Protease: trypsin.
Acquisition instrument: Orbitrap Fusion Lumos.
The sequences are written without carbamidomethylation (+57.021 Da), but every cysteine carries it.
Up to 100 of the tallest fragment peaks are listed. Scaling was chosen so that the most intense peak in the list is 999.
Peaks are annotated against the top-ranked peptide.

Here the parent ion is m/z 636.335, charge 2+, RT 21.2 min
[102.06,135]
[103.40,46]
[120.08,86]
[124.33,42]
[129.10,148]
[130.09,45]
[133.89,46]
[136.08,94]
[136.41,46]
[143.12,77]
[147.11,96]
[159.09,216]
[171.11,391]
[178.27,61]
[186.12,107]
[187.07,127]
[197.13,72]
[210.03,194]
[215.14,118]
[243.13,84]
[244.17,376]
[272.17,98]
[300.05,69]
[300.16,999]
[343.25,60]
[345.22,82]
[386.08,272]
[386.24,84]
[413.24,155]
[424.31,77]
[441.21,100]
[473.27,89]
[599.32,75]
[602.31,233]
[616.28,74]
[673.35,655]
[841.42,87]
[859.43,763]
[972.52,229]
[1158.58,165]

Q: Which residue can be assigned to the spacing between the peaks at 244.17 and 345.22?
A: The interval measures 101.05 and matches threonine (T), residue mass 101.05.

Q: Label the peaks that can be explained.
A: b3 (300.16); y7 (859.43); y6 (673.35); b2 (171.11); y2 (244.17); y5 (602.31); y8 (972.52); Imm-W (159.09); y10 (1158.58); b4 (413.24); y1-H2O (129.10); Imm-E (102.06); GE internal (187.07); EL-CO internal (215.14); y1 (147.11); y4 (473.27); y7-H2O (841.42); EL internal (243.13); y3 (345.22); a2 (143.12); b5 (599.32); y1-NH3 (130.09)

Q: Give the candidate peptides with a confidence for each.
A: LGELWAEQTPK
Certainty: confident, 99%
Not ruled out: none

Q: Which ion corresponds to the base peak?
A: The annotation at m/z 300.16 is b3, which stands for the first 3 residues (LGE), charge 1+.

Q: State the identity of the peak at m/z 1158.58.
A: At m/z 1158.58 the ion is y10, which denotes the last 10 residues (GELWAEQTPK), charge 1+.